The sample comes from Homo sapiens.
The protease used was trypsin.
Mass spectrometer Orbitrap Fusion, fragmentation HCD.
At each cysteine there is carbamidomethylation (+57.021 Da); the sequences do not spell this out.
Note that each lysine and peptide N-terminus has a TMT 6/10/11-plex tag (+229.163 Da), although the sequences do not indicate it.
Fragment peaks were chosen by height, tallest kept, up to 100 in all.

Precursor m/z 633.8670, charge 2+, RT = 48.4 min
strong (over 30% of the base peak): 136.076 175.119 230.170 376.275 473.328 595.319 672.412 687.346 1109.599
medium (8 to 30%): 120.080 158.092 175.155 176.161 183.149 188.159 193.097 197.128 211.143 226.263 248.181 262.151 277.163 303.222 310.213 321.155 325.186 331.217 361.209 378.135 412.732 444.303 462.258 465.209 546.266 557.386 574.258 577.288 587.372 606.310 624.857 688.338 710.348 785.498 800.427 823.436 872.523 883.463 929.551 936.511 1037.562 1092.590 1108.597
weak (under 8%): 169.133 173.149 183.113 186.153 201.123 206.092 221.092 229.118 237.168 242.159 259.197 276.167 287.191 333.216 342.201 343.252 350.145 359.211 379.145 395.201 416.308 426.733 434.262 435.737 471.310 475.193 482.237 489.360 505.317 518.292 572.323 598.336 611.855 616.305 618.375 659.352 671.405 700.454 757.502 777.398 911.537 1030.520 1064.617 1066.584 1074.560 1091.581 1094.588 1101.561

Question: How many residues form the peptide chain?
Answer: 9 residues.

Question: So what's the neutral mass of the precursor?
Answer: By the relation M = (m/z − 1.00728) × 2, M is 1265.719 Da.

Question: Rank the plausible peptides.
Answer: TLLDISGYR - 99%

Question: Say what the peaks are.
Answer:
Y immonium: 136.08
y1-17: 158.09
y1: 175.12
whole tag: 230.17
a1: 303.22
y2-17: 321.16
b1: 331.22
LLD internal: 342.20
y3: 395.20
a2: 416.31
b2: 444.30
y4-17: 465.21
y4: 482.24
b3: 557.39
y5: 595.32
parent-18(2+): 624.86
b4: 672.41
y6: 710.35
a5: 757.50
b5: 785.50
y7: 823.44
b6: 872.52
b7-18: 911.54
b7: 929.55
y8: 936.51

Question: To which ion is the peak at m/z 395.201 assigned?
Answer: m/z 395.201: y3, the last 3 residues (GYR), charge 1+.